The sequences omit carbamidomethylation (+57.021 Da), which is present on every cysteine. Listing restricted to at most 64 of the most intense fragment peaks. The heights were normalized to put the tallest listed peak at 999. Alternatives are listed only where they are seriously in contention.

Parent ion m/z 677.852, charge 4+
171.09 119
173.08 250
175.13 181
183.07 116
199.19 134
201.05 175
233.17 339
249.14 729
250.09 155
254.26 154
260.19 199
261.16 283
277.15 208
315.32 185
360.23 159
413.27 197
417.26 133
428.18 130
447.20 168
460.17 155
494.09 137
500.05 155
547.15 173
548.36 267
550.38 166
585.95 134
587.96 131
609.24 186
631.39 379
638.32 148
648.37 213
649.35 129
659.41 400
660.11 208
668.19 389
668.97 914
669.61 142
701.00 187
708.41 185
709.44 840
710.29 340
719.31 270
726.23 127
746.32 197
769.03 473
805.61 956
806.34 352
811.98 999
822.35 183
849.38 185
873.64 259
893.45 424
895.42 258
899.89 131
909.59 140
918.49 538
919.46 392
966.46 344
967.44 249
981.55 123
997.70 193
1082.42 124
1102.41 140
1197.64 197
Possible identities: no peptide assigned
Measured neutral mass: 2707.379 Da

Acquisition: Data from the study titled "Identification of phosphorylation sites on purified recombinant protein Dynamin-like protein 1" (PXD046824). The sample was sourced from Homo sapiens. The instrument in this experiment was Orbitrap Fusion. Fragment masses are of low resolution, good to about 0.5 m/z.